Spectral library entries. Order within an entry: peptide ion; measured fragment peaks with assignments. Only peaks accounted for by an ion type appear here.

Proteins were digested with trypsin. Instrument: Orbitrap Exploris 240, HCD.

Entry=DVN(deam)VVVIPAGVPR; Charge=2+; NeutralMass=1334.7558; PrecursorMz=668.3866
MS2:
175.119 : 12 "y1" | 187.108 : 39 "a2" | 215.103 : 30 "b2" | 228.135 : 11 "internal-AGV" | 255.145 : 6 "y2-NH3" |
272.172 : 6 "y2" | 314.172 : 14 "internal-VN(deam)V" | 330.130 : 85 "b3" | 401.204 : 14 "a4" | 413.241 : 9 "internal-VN(deam)VV" |
429.199 : 47 "b4" | 528.267 : 32 "b5" | 596.352 : 100 "y6" | 627.335 : 12 "b6" | 709.436 : 45 "y7" |
808.505 : 95 "y8" | 907.574 : 73 "y9" | 1006.645 : 8 "y10" | 1121.671 : 12 "y11"
Posterior probability: 99%

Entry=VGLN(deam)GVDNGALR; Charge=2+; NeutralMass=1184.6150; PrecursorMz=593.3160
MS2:
129.102 : 15 "a2" | 157.097 : 15 "b2" | 158.093 : 32 "y1-NH3" | 175.119 : 20 "y1" | 515.270 : 14 "y10++" |
530.305 : 18 "y5" | 645.333 : 36 "y6" | 744.400 : 13 "y7" | 801.422 : 24 "y8" | 899.422 : 8 "y9-NH3" |
916.449 : 100 "y9" | 1029.538 : 9 "y10" | 1086.555 : 17 "y11"
Posterior probability: 99%